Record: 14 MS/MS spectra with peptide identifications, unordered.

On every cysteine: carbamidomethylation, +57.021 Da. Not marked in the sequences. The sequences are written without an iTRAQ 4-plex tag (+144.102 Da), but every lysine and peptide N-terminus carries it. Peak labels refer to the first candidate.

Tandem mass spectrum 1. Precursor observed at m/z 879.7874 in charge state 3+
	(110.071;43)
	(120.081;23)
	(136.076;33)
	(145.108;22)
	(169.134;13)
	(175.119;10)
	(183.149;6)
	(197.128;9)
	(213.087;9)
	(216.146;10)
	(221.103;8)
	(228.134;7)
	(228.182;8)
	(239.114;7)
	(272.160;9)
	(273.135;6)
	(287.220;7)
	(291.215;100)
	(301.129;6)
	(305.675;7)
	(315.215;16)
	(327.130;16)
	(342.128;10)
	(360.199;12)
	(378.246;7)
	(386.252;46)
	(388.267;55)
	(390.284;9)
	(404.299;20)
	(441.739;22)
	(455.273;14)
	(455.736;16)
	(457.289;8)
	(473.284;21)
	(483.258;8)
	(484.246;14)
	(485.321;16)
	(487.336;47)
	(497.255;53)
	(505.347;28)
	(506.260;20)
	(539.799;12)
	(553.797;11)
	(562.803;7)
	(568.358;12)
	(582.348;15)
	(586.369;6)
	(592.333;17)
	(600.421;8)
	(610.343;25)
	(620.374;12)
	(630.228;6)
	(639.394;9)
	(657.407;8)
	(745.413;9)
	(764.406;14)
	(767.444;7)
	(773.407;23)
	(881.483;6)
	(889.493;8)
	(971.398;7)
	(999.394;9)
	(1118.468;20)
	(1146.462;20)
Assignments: 291.215 [y1 +K], 404.299 [y2 +L], 505.347 [y3 +T], 620.374 [y4 +D], 767.444 [y5 +F], 881.483 [y6 +N], 216.146 [b1 +A], 315.215 [b2 +V], 386.252 [b3 +A], 473.284 [b4 +S], 610.343 [b5 +H], 305.675 [b5^2], 773.407 [b6 +Y], 455.736 [b7^2 +H], 506.260 [b8^2 +T], 562.803 [b9^2 +I], 487.336 [y3-H2O], 455.273 [b4-H2O], 592.333 [b5-H2O], 497.255 [b8-H2O^2], 553.797 [b9-H2O^2], 287.220 [a2], 582.348 [a5], 745.413 [a6], 221.103 [internal-HT-H2O], 228.134 [internal-VQ], 239.114 [internal-HT], 273.135 [internal-HY-CO], 301.129 [internal-HY], 110.071 [immonium H], 120.081 [immonium F], 136.076 [immonium Y], 145.108 [whole tag]
Proposed sequence: AVASHYHTIVQEFENFDTLK (0.99)
Elemental formula: C115[13C]6H181N29[15N]2O35; Backbone bonds with an ion: 15 of 19; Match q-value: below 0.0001; Measured neutral mass: 2636.340 Da

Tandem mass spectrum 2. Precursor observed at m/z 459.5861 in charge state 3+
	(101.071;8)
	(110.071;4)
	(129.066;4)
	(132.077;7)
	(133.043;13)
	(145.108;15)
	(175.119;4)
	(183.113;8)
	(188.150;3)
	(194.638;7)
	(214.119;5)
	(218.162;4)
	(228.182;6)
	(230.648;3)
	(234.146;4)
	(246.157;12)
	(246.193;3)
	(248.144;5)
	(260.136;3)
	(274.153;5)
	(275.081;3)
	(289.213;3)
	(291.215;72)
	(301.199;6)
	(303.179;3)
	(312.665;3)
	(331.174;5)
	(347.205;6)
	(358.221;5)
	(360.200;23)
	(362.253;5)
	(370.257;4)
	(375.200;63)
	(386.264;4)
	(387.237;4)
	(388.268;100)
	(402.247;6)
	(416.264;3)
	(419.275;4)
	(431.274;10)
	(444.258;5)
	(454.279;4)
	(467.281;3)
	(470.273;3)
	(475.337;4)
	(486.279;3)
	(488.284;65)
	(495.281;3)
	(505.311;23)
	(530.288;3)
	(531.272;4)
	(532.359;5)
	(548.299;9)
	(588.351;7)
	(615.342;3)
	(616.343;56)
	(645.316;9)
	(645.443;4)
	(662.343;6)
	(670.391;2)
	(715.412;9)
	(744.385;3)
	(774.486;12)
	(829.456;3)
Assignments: 291.215 [y1 +K], 388.268 [y2 +P], 194.638 [y2^2], 548.299 [y3 +C], 662.343 [y4 +N], 246.157 [b1 +T], 375.200 [b2 +E], 488.284 [b3 +I], 616.343 [b4 +Q], 715.412 [b5 +V], 829.456 [b6 +N], 370.257 [y2-H2O], 530.288 [y3-H2O], 531.272 [y3-NH3], 645.316 [y4-NH3], 744.385 [y5-NH3], 470.273 [b3-H2O], 218.162 [a1], 347.205 [a2], 588.351 [a4], 214.119 [internal-VN], 275.081 [internal-NC], 101.071 [immonium Q], 133.043 [immonium C(cam)], 145.108 [whole tag]
Proposed sequence: TEIQVNCPK (0.99)
Elemental formula: C53[13C]6H101N15[15N]2O18S; Backbone bonds with an ion: 8 of 8; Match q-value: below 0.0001; Measured neutral mass: 1375.736 Da

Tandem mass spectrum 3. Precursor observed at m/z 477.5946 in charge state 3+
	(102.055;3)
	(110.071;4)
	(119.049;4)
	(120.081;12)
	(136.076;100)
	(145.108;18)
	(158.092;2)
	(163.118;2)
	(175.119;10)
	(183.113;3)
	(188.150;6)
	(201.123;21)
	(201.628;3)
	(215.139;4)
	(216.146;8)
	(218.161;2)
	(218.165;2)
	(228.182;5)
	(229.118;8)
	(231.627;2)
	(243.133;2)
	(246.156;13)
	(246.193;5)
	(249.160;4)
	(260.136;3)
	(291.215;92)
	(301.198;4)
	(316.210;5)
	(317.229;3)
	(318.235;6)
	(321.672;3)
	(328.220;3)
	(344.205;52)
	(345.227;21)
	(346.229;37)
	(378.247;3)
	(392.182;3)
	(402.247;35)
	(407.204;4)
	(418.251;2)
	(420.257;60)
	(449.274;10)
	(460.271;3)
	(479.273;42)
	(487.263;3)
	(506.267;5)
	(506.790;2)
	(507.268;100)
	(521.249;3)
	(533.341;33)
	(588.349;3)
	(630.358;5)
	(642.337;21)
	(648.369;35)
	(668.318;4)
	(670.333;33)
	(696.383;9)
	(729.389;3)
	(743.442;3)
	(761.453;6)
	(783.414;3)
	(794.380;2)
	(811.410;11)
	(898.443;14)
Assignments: 291.215 [y1 +K], 420.257 [y2 +E], 533.341 [y3 +L], 648.369 [y4 +D], 761.453 [y5 +L], 216.146 [b1 +A], 344.205 [b2 +Q], 507.268 [b3 +Y], 670.333 [b4 +Y], 783.414 [b5 +L], 898.443 [b6 +D], 402.247 [y2-H2O], 201.628 [y2-H2O^2], 630.358 [y4-H2O], 743.442 [y5-H2O], 188.150 [a1], 316.210 [a2], 479.273 [a3], 642.337 [a4], 201.123 [internal-LD-CO], 215.139 [internal-LE-CO], 229.118 [internal-LD], 243.133 [internal-LE], 392.182 [internal-YLD], 102.055 [immonium E], 136.076 [immonium Y], 145.108 [whole tag]
Proposed sequence: AQYYLDLEK (0.99)
Elemental formula: C61[13C]6H103N13[15N]2O19; Backbone bonds with an ion: 8 of 8; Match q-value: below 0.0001; Measured neutral mass: 1429.762 Da

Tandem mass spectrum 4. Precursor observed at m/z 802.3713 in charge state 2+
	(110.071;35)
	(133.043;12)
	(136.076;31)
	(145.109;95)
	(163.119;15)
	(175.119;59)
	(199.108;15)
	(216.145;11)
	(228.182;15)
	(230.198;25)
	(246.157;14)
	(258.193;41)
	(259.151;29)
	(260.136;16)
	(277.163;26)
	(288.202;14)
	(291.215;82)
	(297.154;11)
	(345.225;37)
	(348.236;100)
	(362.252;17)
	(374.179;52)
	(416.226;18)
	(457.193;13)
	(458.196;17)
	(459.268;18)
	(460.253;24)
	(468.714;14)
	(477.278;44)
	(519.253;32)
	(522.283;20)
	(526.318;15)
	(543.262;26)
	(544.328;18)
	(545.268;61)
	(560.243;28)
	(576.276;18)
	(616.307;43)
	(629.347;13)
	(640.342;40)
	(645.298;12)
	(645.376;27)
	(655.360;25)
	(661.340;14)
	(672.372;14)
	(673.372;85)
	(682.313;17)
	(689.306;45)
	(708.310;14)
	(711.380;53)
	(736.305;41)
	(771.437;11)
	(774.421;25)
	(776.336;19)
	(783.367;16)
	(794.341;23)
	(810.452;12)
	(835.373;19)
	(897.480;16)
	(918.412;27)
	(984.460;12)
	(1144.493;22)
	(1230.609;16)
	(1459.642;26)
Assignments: 175.119 [y1 +R], 984.460 [y8], 1144.493 [y9 +C], 258.193 [b1 +L], 345.225 [b2 +S], 460.253 [b3 +D], 230.198 [a1], 133.043 [immonium C(cam)], 136.076 [immonium Y], 145.109 [whole tag]
Proposed sequence: LSDCNSNYIMSR (0.90)
Elemental formula: C62[13C]3H106N19[15N]O23S2; Backbone bonds with an ion: 5 of 11; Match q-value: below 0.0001; Measured neutral mass: 1602.728 Da

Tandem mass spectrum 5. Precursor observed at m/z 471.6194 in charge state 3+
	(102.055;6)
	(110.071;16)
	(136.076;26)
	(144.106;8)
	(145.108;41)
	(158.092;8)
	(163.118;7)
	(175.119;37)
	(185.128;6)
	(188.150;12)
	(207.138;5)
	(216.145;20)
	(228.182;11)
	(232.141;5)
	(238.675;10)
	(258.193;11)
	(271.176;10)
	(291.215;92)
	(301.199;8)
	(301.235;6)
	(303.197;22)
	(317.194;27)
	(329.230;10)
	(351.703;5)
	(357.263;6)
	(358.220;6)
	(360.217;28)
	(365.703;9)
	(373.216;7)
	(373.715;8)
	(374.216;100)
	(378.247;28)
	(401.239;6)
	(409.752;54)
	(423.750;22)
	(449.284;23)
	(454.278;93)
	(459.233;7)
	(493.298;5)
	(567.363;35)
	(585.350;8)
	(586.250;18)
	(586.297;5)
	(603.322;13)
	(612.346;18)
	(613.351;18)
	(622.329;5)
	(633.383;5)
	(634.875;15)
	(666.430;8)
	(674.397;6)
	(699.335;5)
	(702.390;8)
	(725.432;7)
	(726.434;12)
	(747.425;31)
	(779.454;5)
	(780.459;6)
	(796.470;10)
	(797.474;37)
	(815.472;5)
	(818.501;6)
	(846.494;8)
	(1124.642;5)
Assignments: 291.215 [y1 +K], 454.278 [y2 +Y], 567.363 [y3 +L], 666.430 [y4 +V], 232.141 [b1 +S], 633.383 [b3 +KE], 317.194 [b3^2], 747.425 [b4 +N], 374.216 [b4^2], 846.494 [b5 +V], 423.750 [b5^2], 365.703 [b4-NH3^2], 818.501 [a5], 102.055 [immonium E], 136.076 [immonium Y], 145.108 [whole tag]
Proposed sequence: SKENVLYK (0.99)
Elemental formula: C56[13C]9H109N14[15N]3O17; Backbone bonds with an ion: 6 of 7; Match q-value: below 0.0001; Measured neutral mass: 1411.836 Da

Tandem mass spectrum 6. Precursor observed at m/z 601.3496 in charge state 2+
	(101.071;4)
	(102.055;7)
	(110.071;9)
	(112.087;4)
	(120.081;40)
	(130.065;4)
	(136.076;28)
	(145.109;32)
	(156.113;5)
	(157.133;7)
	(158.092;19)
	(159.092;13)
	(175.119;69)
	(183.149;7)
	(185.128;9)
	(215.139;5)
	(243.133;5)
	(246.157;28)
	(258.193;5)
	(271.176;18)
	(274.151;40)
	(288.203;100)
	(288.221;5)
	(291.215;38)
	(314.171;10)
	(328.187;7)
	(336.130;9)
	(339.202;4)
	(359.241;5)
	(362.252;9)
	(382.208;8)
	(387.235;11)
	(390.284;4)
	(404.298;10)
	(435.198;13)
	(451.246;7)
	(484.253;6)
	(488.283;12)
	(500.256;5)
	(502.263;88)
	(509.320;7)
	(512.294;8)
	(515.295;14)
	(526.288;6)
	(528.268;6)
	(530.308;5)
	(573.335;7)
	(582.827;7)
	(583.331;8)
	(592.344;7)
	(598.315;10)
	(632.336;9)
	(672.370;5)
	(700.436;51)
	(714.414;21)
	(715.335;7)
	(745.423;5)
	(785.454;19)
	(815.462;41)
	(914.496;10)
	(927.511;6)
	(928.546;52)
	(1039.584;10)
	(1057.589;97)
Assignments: 175.119 [y1 +R], 288.203 [y2 +L], 488.283 [y4 +AE], 700.436 [y6 +VL], 815.462 [y7 +D], 928.546 [y8 +L], 274.151 [b1 +E], 387.235 [b2 +L], 502.263 [b3 +D], 714.414 [b5 +VL], 785.454 [b6 +A], 914.496 [b7 +E], 158.092 [y1-NH3], 271.176 [y2-NH3], 484.253 [b3-H2O], 246.157 [a1], 359.241 [a2], 592.344 [p-H2O^2], 157.133 [internal-LA-CO], 185.128 [internal-LA], 215.139 [internal-EL-CO], 243.133 [internal-EL], 314.171 [internal-LAE], 328.187 [internal-LDV], 102.055 [immonium E], 112.087 [immonium R-NH3], 145.109 [whole tag]
Proposed sequence: ELDVLAELR (0.99)
Elemental formula: C50[13C]3H92N13[15N]O17; Backbone bonds with an ion: 7 of 8; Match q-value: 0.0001; Measured neutral mass: 1200.685 Da

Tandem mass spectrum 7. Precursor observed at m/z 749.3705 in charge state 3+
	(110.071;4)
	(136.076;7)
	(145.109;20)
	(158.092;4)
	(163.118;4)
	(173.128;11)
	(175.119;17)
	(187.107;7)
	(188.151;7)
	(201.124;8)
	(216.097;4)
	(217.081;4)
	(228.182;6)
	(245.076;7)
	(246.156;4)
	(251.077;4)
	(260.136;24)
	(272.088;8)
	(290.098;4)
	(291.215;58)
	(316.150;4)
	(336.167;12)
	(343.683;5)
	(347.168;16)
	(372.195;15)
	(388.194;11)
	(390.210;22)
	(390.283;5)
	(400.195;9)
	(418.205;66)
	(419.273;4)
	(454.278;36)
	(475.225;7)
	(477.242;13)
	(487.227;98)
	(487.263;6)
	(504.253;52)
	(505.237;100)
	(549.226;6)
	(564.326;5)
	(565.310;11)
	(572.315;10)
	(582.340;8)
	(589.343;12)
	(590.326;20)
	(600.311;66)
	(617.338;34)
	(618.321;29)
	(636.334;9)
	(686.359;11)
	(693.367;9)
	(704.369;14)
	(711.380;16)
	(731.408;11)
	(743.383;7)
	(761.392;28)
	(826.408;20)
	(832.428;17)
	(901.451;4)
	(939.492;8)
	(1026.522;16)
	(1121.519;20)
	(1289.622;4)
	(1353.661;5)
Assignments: 291.215 [y1 +K], 454.278 [y2 +Y], 582.340 [y3 +Q], 711.380 [y4 +E], 826.408 [y5 +D], 939.492 [y6 +L], 1026.522 [y7 +S], 246.156 [b1 +T], 390.210 [b3 +GS], 504.253 [b4 +N], 617.338 [b5 +I], 704.369 [b6 +S], 761.392 [b7 +G], 832.428 [b8 +A], 1121.519 [b11 +SSD], 564.326 [y3-H2O], 565.310 [y3-NH3], 693.367 [y4-H2O], 487.227 [b4-NH3], 600.311 [b5-NH3], 686.359 [b6-H2O], 901.451 [b9-H2O], 589.343 [a5], 173.128 [internal-IS-CO], 187.107 [internal-VS], 201.124 [internal-IS], 216.097 [internal-SGA], 217.081 [internal-DE-CO], 245.076 [internal-DE], 272.088 [internal-SSD-H2O], 290.098 [internal-SSD], 316.150 [internal-SLD], 136.076 [immonium Y], 145.109 [whole tag]
Proposed sequence: TGSNISGASSDVSLDEQYK (0.99)
Elemental formula: C88[13C]6H152N24[15N]2O37; Backbone bonds with an ion: 15 of 18; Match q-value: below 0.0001; Measured neutral mass: 2245.090 Da

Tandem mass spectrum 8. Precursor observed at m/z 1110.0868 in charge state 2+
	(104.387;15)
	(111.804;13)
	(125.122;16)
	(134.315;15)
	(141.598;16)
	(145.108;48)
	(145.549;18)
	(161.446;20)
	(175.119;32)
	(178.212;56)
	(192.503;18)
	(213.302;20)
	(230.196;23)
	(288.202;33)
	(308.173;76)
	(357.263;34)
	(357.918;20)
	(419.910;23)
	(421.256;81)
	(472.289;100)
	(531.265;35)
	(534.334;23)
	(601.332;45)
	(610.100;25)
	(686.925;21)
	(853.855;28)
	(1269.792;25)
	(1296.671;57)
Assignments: 175.119 [y1 +R], 288.202 [y2 +L], 1296.671 [y12], 308.173 [b1 +Y], 421.256 [b2 +L], 534.334 [b3 +L], 145.108 [whole tag]
Proposed sequence: YLLSQSSPAPLTAAEEELR (0.90)
Elemental formula: C95[13C]3H159N24[15N]O33; Backbone bonds with an ion: 6 of 18; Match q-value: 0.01; Measured neutral mass: 2218.159 Da

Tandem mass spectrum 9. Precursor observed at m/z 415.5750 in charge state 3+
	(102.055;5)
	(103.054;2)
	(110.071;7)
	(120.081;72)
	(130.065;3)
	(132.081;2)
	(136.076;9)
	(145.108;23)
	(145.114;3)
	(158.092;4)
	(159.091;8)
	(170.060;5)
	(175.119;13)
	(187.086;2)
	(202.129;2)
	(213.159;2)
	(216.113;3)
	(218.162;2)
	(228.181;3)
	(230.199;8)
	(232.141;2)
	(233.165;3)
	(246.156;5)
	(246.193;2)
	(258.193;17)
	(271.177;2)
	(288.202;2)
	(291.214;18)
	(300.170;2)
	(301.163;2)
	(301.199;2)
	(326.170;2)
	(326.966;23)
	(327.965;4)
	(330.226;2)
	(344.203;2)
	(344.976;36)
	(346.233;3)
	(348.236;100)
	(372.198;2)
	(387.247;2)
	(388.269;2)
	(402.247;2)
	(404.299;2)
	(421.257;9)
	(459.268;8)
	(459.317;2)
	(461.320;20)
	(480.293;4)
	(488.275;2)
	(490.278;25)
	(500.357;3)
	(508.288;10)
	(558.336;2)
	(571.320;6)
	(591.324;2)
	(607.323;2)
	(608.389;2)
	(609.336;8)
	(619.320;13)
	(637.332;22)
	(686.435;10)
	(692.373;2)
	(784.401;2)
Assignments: 291.214 [y1 +K], 348.236 [y2 +G], 461.320 [y3 +L], 608.389 [y4 +F], 258.193 [b1 +L], 421.257 [b2 +Y], 508.288 [b3 +S], 637.332 [b4 +E], 784.401 [b5 +F], 330.226 [y2-H2O], 490.278 [b3-H2O], 619.320 [b4-H2O], 230.199 [a1], 480.293 [a3], 609.336 [a4], 102.055 [immonium E], 120.081 [immonium F], 136.076 [immonium Y], 145.108 [whole tag]
Proposed sequence: LYSEFLGK (0.99)
Elemental formula: C54[13C]6H93N11[15N]2O15; Backbone bonds with an ion: 7 of 7; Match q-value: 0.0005; Measured neutral mass: 1243.703 Da

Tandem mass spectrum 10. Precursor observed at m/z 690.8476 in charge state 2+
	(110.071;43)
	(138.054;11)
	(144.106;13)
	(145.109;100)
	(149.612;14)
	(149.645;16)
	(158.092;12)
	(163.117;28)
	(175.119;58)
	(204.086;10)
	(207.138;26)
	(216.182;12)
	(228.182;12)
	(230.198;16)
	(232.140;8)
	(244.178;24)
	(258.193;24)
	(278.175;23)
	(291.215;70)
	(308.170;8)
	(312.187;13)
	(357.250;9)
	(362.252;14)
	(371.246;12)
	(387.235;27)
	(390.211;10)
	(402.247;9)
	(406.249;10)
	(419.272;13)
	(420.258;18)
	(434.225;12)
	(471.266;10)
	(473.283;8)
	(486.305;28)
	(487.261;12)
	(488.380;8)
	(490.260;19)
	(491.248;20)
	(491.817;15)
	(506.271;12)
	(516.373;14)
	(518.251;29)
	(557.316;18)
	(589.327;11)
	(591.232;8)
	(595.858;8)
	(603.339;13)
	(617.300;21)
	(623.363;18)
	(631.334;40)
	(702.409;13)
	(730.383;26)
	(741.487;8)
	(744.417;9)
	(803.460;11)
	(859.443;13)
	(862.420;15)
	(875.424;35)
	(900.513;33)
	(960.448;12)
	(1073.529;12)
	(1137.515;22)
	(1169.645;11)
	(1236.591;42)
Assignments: 291.215 [y1 +K], 420.258 [y2 +E], 557.316 [y3 +H], 960.448 [y6 +GCW], 1073.529 [y7 +L], 308.170 [b1 +Y], 402.247 [y2-H2O], 110.071 [immonium H], 145.109 [whole tag]
Proposed sequence: YLGCWHEK (0.90)
Elemental formula: C58[13C]6H93N15[15N]2O15S; Backbone bonds with an ion: 5 of 7; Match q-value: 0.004; Measured neutral mass: 1379.681 Da

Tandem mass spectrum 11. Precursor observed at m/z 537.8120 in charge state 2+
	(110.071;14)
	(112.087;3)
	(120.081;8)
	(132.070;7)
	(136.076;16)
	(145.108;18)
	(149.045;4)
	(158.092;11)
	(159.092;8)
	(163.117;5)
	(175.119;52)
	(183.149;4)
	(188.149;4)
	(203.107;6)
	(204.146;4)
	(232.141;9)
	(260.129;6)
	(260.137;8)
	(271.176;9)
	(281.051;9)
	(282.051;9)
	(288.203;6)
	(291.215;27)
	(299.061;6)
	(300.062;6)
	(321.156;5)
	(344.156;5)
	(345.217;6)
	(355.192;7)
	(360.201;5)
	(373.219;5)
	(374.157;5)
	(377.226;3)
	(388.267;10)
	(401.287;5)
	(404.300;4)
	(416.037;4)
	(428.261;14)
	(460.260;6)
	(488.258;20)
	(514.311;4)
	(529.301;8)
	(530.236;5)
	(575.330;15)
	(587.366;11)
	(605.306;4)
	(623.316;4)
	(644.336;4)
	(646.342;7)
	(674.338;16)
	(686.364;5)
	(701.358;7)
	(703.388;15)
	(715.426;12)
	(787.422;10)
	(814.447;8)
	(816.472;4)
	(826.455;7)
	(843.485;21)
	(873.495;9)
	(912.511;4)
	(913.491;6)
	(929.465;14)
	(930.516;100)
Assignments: 175.119 [y1 +R], 288.203 [y2 +L], 401.287 [y3 +L], 587.366 [y4 +W], 715.426 [y5 +Q], 843.485 [y6 +Q], 232.141 [b1 +S], 360.201 [b2 +Q], 488.258 [b3 +Q], 674.338 [b4 +W], 787.422 [b5 +L], 158.092 [y1-NH3], 271.176 [y2-NH3], 826.455 [y6-NH3], 204.146 [a1], 460.260 [a3], 646.342 [a4], 529.301 [p-NH3^2], 112.087 [immonium R-NH3], 159.092 [immonium W], 145.108 [whole tag]
Proposed sequence: SQQWLLR (0.99)
Elemental formula: C46[13C]3H79N14[15N]O12; Backbone bonds with an ion: 6 of 6; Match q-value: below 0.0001; Measured neutral mass: 1073.609 Da

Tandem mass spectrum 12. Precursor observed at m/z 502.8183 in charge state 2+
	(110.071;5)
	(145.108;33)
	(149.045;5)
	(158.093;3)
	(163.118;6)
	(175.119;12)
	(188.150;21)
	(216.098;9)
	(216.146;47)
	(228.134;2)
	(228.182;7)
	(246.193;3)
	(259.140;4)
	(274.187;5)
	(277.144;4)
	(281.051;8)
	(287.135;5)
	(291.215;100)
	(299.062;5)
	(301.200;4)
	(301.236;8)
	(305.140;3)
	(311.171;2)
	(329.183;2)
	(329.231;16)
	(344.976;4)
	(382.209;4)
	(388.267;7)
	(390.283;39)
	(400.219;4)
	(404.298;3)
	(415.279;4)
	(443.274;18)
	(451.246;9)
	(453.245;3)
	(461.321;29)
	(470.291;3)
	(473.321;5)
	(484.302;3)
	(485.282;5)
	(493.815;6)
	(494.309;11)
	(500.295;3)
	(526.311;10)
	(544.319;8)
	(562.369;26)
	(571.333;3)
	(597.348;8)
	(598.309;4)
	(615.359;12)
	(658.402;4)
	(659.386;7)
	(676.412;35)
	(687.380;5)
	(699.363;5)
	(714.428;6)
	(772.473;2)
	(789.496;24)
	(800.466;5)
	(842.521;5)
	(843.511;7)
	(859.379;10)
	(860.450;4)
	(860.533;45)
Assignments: 291.215 [y1 +K], 390.283 [y2 +V], 461.321 [y3 +A], 562.369 [y4 +T], 676.412 [y5 +N], 789.496 [y6 +I], 216.146 [b1 +A], 329.231 [b2 +I], 443.274 [b3 +N], 544.319 [b4 +T], 615.359 [b5 +A], 714.428 [b6 +V], 274.187 [y1-NH3], 658.402 [y5-H2O], 659.386 [y5-NH3], 772.473 [y6-NH3], 526.311 [b4-H2O], 597.348 [b5-H2O], 188.150 [a1], 301.236 [a2], 415.279 [a3], 493.815 [p-H2O^2], 494.309 [p-NH3^2], 216.098 [internal-NT], 228.134 [internal-IN], 287.135 [internal-NTA], 311.171 [internal-INT-H2O], 329.183 [internal-INT], 400.219 [internal-INTA], 145.108 [whole tag]
Proposed sequence: AINTAVK (0.99)
Elemental formula: C39[13C]6H81N11[15N]2O12; Backbone bonds with an ion: 6 of 6; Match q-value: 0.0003; Measured neutral mass: 1003.622 Da

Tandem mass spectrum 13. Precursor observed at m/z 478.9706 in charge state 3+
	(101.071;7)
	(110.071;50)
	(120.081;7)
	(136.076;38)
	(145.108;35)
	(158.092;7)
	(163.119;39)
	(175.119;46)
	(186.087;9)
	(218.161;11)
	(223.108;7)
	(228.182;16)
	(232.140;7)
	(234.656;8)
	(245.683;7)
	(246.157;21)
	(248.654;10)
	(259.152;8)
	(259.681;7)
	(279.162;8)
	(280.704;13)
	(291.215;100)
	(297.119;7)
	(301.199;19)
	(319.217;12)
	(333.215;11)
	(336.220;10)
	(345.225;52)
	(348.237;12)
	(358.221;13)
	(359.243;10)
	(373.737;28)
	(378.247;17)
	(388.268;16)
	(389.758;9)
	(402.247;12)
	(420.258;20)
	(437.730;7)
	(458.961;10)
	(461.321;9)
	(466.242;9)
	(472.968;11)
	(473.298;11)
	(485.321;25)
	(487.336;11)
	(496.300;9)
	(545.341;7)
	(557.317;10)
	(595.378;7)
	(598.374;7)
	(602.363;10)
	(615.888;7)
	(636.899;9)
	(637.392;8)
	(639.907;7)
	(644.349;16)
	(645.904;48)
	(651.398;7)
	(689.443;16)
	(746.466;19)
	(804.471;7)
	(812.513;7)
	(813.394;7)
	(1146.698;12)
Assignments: 175.119 [y1 +R], 280.704 [y3^2 +LK], 689.443 [y4 +E], 345.225 [y4^2], 804.471 [y5 +D], 595.378 [y7^2 +KL], 246.157 [b1 +T], 259.681 [b2^2 +K], 746.466 [b4 +LD], 373.737 [b4^2], 158.092 [y1-NH3], 336.220 [y4-H2O^2], 218.161 [a1], 472.968 [p-H2O^3], 473.298 [p-NH3^3], 145.108 [whole tag]
Proposed sequence: TKLDELKR (0.99)
Elemental formula: C55[13C]9H115N16[15N]3O17; Backbone bonds with an ion: 6 of 7; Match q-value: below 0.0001; Measured neutral mass: 1433.890 Da

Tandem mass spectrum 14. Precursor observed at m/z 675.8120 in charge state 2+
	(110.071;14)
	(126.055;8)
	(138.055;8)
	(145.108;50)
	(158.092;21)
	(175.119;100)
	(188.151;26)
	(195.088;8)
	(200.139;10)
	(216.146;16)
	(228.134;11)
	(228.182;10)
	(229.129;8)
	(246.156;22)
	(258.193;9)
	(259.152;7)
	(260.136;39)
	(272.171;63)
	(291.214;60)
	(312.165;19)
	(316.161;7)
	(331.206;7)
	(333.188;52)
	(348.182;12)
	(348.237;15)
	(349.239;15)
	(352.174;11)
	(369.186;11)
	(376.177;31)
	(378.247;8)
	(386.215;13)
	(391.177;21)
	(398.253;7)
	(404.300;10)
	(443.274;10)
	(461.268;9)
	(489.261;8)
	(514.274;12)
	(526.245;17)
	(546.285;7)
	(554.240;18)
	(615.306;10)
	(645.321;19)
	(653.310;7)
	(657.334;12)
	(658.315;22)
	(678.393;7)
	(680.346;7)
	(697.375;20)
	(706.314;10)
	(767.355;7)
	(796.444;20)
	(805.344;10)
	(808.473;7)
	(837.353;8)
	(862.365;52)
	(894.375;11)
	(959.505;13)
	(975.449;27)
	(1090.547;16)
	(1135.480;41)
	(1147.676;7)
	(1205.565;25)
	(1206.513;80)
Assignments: 175.119 [y1 +R], 386.215 [y4 +GPG], 514.274 [y6 +GA], 805.344 [y8 +CM], 862.365 [y9 +G], 975.449 [y10 +L], 1135.480 [y11 +C], 216.146 [b1 +A], 376.177 [b2 +C], 489.261 [b3 +L], 546.285 [b4 +G], 706.314 [b5 +C], 837.353 [b6 +M], 894.375 [b7 +G], 158.092 [y1-NH3], 312.165 [y3-NH3], 369.186 [y4-NH3], 188.151 [a1], 348.182 [a2], 461.268 [a3], 145.108 [whole tag]
Proposed sequence: ACLGCMGAGPGR (0.99)
Elemental formula: C50[13C]3H91N18[15N]O16S3; Backbone bonds with an ion: 9 of 11; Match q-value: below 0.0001; Measured neutral mass: 1349.609 Da

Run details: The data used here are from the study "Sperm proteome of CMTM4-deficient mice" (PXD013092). Species of origin: Mus musculus. Conditions of this sample: material: sperm; itraq mix: Cmtm4 knockout and wild type. Proteins were subjected to digestion with trypsin. Instrument of acquisition: Q Exactive.